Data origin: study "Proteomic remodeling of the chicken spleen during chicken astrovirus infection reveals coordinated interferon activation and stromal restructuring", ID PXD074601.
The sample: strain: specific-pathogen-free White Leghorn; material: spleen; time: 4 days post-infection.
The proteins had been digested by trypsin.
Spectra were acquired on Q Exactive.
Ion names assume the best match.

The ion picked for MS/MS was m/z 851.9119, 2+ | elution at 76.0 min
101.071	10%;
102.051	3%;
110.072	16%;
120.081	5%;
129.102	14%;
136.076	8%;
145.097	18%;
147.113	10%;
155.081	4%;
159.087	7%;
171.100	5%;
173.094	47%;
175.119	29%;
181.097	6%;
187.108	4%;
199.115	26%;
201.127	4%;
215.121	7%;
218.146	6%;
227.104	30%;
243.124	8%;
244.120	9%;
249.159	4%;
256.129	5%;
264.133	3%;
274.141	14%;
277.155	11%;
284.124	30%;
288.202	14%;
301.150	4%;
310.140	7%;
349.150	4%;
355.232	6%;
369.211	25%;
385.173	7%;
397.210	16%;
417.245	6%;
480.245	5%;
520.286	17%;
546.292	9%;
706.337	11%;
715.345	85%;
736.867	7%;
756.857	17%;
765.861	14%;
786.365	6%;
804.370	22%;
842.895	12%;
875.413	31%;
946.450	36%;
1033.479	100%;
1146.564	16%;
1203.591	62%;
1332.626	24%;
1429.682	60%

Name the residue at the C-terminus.
R, that is, arginine.

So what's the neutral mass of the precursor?
The calculation (m/z − 1.00728) × 2 returns 1701.809 Da.

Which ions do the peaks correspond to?
mz,ion
175.119,y1 +R
288.202,y2 +L
417.245,y3 +E
546.292,y4 +E
804.370,y6 +EE
875.413,y7 +A
946.450,y8 +A
1033.479,y9 +S
1146.564,y10 +L
1203.591,y11 +G
1332.626,y12 +E
1429.682,y13 +P
715.345,y13++
765.861,y14++ +T
173.094,b2 +TA
274.141,b3 +T
786.365,y6-H2O
706.337,y13-H2O++
756.857,y14-H2O++
155.081,b2-H2O
256.129,b3-H2O
145.097,a2
842.895,prec-H2O++
227.104,internal-PE
284.124,internal-PEG
385.173,internal-TPEG
397.210,internal-PEGL

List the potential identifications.
#1 TATPEGLSAAEEEELR (confidence 0.99)

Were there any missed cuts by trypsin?
No missed sites.

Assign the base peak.
What appears at m/z 1033.479 is y9, namely the last 9 residues (SAAEEEELR), charge 1+.